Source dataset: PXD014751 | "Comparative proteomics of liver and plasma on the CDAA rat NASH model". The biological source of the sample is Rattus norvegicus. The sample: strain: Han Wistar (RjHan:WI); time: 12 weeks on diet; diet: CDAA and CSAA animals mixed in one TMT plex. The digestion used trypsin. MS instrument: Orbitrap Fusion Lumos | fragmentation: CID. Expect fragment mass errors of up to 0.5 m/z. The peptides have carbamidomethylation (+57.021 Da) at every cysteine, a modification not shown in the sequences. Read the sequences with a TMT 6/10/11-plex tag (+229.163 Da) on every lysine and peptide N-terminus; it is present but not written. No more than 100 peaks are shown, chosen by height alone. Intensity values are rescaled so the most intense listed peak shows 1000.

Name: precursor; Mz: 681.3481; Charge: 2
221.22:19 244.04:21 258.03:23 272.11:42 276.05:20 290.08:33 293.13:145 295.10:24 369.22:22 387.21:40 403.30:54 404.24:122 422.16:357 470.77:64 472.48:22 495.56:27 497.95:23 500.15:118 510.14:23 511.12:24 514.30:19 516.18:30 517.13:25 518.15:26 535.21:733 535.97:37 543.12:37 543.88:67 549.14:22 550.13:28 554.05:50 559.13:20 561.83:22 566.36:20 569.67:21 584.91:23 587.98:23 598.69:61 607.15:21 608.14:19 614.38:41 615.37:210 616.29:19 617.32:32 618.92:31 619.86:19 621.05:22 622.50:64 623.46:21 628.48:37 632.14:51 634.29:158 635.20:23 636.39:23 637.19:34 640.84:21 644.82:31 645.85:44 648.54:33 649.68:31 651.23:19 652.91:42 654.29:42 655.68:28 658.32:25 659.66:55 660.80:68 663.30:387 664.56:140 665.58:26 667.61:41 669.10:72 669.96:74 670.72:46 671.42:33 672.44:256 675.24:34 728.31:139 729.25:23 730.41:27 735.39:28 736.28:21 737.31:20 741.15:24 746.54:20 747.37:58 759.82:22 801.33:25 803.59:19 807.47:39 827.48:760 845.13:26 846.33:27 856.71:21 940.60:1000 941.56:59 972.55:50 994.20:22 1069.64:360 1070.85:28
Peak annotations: y2 +CN = 293.13, y3 +E = 422.16, y4 +I = 535.21, y5 +V = 634.29, y6 +L = 747.37, b3 +GND = 516.18, b4 +V = 615.37, b5 +L = 728.31, b6 +V = 827.48, b7 +I = 940.60, b8 +E = 1069.64, y2-NH3 = 276.05, y3-H2O = 404.24, y5-NH3 = 617.32, y6-NH3 = 730.41, precursor-H2O(2+) = 672.44, y5 iso1 = 635.20, b5 iso1 = 729.25, b7 iso1 = 941.56
Best candidate: GNDVLVIECN (99%)
Chemical formula: C54[13C]4H97N14[15N]O20S
Precursor mass error: -3.2 ppm
Matched intensity: 59%
Cleavages seen: 6 of 9
Protein match: Carbamoyl-phosphate synthase [ammonia], mitochondrial (Cps1, P07756)
Protein positions: 1248-1257
Taxon: Rattus norvegicus
Peptide ends: one end was not made by the enzyme